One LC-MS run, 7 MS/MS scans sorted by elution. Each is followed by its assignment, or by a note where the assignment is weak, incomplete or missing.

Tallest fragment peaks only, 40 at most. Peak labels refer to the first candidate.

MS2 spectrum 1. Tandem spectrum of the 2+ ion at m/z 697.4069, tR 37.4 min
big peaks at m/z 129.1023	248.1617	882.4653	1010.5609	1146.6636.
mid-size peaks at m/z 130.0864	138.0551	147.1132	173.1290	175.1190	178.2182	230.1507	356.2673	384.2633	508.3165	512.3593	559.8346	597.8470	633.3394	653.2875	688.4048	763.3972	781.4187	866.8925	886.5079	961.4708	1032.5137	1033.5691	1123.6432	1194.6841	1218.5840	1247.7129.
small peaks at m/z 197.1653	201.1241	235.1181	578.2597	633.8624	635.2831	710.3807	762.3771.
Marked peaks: 147.1132 y1 +K, 248.1617 y2 +T, 508.3165 y4 +FI, 710.3807 y6 +SD, 781.4187 y7 +A, 882.4653 y8 +T, 1010.5609 y9 +K, 1123.6432 y10 +L, 1194.6841 y11 +A, 597.8470 y11^2, 384.2633 b4, 512.3593 b5 +K, 886.5079 b9, 1033.5691 b10 +F, 1146.6636 b11 +I, 1247.7129 b12 +T, 129.1023 y1-18, 130.0864 y1-17, 230.1507 y2-18, 763.3972 y7-18, 356.2673 a4, 688.4048 p-18^2
Candidate peptides:
#1 KAALKTASDFITK (99%)
Calculated mass: 1392.7977 Da

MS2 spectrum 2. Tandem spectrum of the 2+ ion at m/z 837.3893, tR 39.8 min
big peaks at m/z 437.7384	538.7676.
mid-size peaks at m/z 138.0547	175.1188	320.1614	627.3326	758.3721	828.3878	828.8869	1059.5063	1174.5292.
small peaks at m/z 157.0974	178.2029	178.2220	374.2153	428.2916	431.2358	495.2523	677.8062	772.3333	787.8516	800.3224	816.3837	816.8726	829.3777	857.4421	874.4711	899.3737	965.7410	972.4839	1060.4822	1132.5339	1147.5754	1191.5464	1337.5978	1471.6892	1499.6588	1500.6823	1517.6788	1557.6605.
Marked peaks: 175.1188 y1 +R, 374.2153 y3 +QA, 431.2358 y4 +G, 874.4711 y8, 437.7384 y8^2, 495.2523 y9^2 +D, 538.7676 y10^2 +S, 1191.5464 y11 +D, 677.8062 y12^2 +Y, 1517.6788 y13 +Y, 787.8516 y14^2 +G, 157.0974 b2 +VG, 320.1614 b3 +Y, 899.3737 b8, 1499.6588 b14, 627.3326 y6-17, 758.3721 y7-17, 857.4421 y8-17, 1059.5063 y10-17, 1174.5292 y11-17, 1337.5978 y12-17, 1557.6605 y14-17, 828.3878 p-18^2, 828.8869 p-18^2 iso1
Candidate peptides:
#1 VGYYDSDVMGRGQAR (99%)
Calculated mass: 1672.7628 Da

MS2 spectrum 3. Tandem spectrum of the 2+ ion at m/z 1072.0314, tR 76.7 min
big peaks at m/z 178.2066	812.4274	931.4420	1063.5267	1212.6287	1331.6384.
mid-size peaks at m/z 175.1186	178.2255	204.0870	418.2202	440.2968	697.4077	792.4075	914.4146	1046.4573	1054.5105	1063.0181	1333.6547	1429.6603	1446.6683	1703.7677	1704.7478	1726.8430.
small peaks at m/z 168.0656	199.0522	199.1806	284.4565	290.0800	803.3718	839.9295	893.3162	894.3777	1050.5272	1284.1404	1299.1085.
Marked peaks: 175.1186 y1 +R, 418.2202 y3 +WG, 803.3718 y7, 931.4420 y8 +Q, 1046.4573 y9 +D, 1331.6384 y12 +TLA, 1446.6683 y13 +D, 1703.7677 y16 +GAE, 440.2968 b4, 697.4077 b7 +GAE, 812.4274 b8 +D, 1212.6287 b12, 914.4146 y8-17, 1429.6603 y13-17, 199.1806 a2, 1063.0181 p-18^2, 1063.5267 p-17^2
Candidate peptides:
#1 LLGRGAEDTLADQAANEWGR (90%)
Calculated mass: 2142.0454 Da

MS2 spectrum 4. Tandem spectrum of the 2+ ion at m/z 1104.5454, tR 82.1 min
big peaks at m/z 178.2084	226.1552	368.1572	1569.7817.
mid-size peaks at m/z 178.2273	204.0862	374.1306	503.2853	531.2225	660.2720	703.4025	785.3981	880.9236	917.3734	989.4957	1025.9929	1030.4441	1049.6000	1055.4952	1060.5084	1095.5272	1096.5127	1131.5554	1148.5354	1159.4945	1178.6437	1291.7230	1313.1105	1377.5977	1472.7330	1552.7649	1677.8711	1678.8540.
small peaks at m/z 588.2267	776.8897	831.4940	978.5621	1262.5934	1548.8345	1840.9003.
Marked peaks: 503.2853 y4, 703.4025 y6 +SI, 831.4940 y7 +K, 978.5621 y8 +F, 1049.6000 y9 +A, 1178.6437 y10 +E, 1291.7230 y11 +I, 1548.8345 y13 +EQ, 1677.8711 y14 +E, 1840.9003 y15 +Y, 989.4957 y16^2 +H, 368.1572 b3 +TEH, 531.2225 b4 +Y, 660.2720 b5 +E, 917.3734 b7 +EQ, 1030.4441 b8 +I, 1159.4945 b9 +E, 1377.5977 b11 +AF, 1095.5272 p-18^2
Candidate peptides:
#1 TEHYEEQIEAFKSIVQEK (99%)
Calculated mass: 2207.0746 Da

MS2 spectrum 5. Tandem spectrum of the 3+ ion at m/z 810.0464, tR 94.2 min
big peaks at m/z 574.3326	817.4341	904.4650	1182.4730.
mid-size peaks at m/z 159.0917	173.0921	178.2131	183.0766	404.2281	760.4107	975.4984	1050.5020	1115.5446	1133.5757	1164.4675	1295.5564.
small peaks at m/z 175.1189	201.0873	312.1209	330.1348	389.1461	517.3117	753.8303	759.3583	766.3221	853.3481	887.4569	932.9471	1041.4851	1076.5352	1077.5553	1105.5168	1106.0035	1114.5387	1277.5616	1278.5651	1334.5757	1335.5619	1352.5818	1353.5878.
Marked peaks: 175.1189 y1 +R, 404.2281 y3 +TQ, 517.3117 y4 +L, 574.3326 y5 +G, 760.4107 y6 +W, 817.4341 y7 +G, 904.4650 y8 +S, 975.4984 y9 +A, 1076.5352 y10 +T, 1133.5757 y11 +G, 932.9471 y17^2, 1114.5387 y20^2 +ESF, 201.0873 b2 +EA, 330.1348 b3 +E, 1182.4730 b10, 1295.5564 b11 +I, 1352.5818 b12 +G, 1115.5446 y11-18, 1041.4851 y19-17^2, 1105.5168 y20-18^2, 1106.0035 y20-17^2, 183.0766 b2-18, 312.1209 b3-18, 1164.4675 b10-18, 1277.5616 b11-18, 1334.5757 b12-18, 1335.5619 b12-17, 753.8303 b14-18^2, 173.0921 a2, 159.0917 W immonium, 1278.5651 b11-18 iso1, 1353.5878 b12 iso1
Candidate peptides:
#1 EAESFMRTDDIGTASGWGLTQR (99%)
Calculated mass: 2427.1125 Da

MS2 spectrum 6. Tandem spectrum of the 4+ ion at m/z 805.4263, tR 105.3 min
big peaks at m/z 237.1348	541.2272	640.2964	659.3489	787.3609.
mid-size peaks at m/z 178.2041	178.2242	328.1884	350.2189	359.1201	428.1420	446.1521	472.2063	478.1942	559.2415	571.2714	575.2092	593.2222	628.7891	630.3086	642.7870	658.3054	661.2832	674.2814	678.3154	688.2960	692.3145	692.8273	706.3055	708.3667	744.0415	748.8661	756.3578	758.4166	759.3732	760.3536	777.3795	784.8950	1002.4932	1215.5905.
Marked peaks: 659.3489 y7, 758.4166 y8 +V, 1002.4932 y10 +DE, 1215.5905 y12 +NV, 237.1348 b2 +VH, 350.2189 b3 +L
Candidate peptides:
#1 VHLTPEEKNAVTTLWGKVNVDEVGGEALGR (60%)
#2 another sequence or form (40%)

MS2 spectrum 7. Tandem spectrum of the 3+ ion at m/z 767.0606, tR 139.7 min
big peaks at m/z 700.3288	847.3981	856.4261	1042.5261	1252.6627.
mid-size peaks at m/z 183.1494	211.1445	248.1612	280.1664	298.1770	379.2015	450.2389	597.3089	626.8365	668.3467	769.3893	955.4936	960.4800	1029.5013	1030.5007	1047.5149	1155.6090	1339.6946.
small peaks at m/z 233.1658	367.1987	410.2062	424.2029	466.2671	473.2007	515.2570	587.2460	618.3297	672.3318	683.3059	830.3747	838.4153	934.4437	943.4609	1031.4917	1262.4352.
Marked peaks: 248.1612 y2 +TK, 379.2015 y3 +M, 450.2389 y4 +A, 597.3089 y5 +F, 668.3467 y6 +A, 769.3893 y7 +T, 856.4261 y8 +S, 955.4936 y9 +V, 1042.5261 y10 +S, 1155.6090 y11 +L, 1252.6627 y12 +P, 626.8365 y12^2, 1339.6946 y13 +S, 473.2007 b4, 587.2460 b5 +N, 700.3288 b6 +I, 847.3981 b7 +F, 424.2029 b7^2, 960.4800 b8 +L, 1047.5149 b9 +S, 838.4153 y8-18, 683.3059 b6-17, 830.3747 b7-17, 943.4609 b8-17, 1029.5013 b9-18, 515.2570 b9-18^2, 672.3318 a6, 183.1494 int(PL-28), 211.1445 int(PL), 280.1664 int(LSP-18), 298.1770 int(LSP), 1030.5007 b9-18 iso1
Candidate peptides:
#1 NDKDNIFLSPLSVSTAFAMTK (99%)
Calculated mass: 2298.1566 Da

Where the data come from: The sample was prepared from Macaca mulatta. Sample conditions: material: depleted plasma; health: cortical injury of primary motor cortex; time: 14 days after injury (before second infusion). The digesting enzyme was trypsin. Spectra from Orbitrap Fusion Lumos, fragmentation method HCD.